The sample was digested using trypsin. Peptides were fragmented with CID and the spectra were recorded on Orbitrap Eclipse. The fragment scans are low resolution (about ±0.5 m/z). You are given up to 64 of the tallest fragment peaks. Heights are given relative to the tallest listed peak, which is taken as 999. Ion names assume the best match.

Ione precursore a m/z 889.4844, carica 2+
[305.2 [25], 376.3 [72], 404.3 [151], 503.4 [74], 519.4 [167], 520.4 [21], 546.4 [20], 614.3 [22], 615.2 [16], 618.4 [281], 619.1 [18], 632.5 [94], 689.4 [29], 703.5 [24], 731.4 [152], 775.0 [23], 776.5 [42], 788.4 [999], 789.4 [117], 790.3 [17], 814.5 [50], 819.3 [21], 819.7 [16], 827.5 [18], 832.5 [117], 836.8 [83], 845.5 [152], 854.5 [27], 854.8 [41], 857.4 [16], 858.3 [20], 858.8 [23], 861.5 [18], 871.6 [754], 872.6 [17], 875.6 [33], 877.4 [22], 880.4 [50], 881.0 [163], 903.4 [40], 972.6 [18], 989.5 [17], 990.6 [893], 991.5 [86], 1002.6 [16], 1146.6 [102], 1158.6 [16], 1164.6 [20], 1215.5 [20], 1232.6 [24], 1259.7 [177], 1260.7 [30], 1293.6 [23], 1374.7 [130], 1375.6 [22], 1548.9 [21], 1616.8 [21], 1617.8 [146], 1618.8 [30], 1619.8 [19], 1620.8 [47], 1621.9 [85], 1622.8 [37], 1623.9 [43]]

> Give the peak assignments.
376.3	a1
404.3	b1
519.4	y5 or b2
614.3	b3-H2O
632.5	b3
689.4	b4
776.5	b5
788.4	y8
789.4	y8 isotope
875.6	b6
880.4	precursor-H2O++
903.4	y9
972.6	b7-H2O
990.6	b7
991.5	b7 isotope
1002.6	y10
1146.6	y12
1158.6	b9
1259.7	y13 or b10
1374.7	y14
1375.6	y14 isotope

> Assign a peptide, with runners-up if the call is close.
#1 (+304.21)-VDIGSVDPATGSVTR | 99%

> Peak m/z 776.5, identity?
The ion b5 accounts for m/z 776.5: the first 5 residues (VDIGS), charge 1+.

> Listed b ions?
b1, b3, b4, b5, b6, b7 and b9.

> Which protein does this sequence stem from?
Uncharacterized protein (KY5_0716, A0A291Q2N8), residues 441 to 455.

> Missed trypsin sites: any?
No missed cleavages.